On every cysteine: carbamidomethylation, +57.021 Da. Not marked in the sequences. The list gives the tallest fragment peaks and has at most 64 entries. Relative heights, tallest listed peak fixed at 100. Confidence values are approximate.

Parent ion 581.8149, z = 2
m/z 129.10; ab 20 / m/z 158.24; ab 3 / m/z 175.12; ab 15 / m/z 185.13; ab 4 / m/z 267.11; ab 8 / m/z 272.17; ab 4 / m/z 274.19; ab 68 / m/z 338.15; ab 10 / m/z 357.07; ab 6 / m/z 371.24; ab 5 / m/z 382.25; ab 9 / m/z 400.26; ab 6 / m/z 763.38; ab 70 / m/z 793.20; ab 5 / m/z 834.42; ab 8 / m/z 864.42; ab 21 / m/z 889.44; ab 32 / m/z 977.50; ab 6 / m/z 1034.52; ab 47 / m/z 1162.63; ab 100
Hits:
1. KGLTPNYDVR	very high, 99%
PTMs: none | Chemical formula: C51H83N15O16 | Monoisotopic mass: 1161.6142 Da | Mass error: +0.9 ppm | Bonds covered: 6 of 9 | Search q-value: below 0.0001
What each peak is:
m/z 129.10; ab 20; annotation ? / m/z 158.24; ab 3; annotation ? / m/z 175.12; ab 15; annotation y1 / m/z 185.13; ab 4; annotation ? / m/z 267.11; ab 8; annotation ? / m/z 272.17; ab 4; annotation ? / m/z 274.19; ab 68; annotation y2 / m/z 338.15; ab 10; annotation ? / m/z 357.07; ab 6; annotation ? / m/z 371.24; ab 5; annotation ? / m/z 382.25; ab 9; annotation b4-H2O / m/z 400.26; ab 6; annotation b4 / m/z 763.38; ab 70; annotation y6 / m/z 793.20; ab 5; annotation ? / m/z 834.42; ab 8; annotation ? / m/z 864.42; ab 21; annotation y7 / m/z 889.44; ab 32; annotation b8 / m/z 977.50; ab 6; annotation y8 / m/z 1034.52; ab 47; annotation y9 / m/z 1162.63; ab 100; annotation precursor

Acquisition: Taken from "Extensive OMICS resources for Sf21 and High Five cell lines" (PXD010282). Organisms in this study: Spodoptera frugiperda and Trichoplusia ni. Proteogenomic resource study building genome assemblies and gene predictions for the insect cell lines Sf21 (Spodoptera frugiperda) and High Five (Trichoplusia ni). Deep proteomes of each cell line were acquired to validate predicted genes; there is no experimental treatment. The peptides result from digestion with trypsin. Processing: isotope clusters collapsed and converted to charge 1; other peaks left as measured.